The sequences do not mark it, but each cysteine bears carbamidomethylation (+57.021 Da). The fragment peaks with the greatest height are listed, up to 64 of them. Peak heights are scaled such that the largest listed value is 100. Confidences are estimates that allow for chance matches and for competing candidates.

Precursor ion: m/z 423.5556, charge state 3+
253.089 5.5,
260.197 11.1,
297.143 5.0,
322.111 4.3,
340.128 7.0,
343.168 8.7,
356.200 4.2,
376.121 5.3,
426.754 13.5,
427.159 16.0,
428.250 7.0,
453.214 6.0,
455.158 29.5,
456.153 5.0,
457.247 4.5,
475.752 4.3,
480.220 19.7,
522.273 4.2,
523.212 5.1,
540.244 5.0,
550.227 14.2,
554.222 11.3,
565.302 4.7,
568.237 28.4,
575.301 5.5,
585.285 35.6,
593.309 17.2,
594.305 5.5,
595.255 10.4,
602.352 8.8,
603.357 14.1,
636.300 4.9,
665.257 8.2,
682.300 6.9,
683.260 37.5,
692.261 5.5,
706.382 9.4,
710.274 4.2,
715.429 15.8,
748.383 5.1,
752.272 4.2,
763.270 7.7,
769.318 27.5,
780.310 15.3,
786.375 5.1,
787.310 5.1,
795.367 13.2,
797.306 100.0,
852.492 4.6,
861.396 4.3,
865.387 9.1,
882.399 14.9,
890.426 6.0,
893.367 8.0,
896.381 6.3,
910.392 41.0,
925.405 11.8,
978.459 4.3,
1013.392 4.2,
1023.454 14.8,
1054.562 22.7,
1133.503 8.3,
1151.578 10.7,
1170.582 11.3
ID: VDSDHIDNLIK - 0.99
PTMs: none; Mass error: +3.3 ppm; Bonds covered: 7 of 10; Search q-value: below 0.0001; Neutral mass: 1267.645 Da
Fragment assignments:
260.20: y2 +IK
602.35: y5 +DNL
715.43: y6 +I
852.49: y7 +H
426.75: y7^2
1054.56: y9 +SD
585.29: y10^2 +D
554.22: b5
896.38: b8 +IDN
475.75: y8-NH3^2
1151.58: y10-H2O

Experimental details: The sample was taken from Flavobacterium johnsoniae. Membranes pelleted by ultracentrifugation, inner membrane solubilized with N-lauroylsarcosine; FASP trypsin digestion; nanoElute2 60 min gradient, C18 25 cm column; timsTOF Pro PASEF; PEAKS label-free quantification. Protein digestion was performed with trypsin. MS used: timsTOF Pro.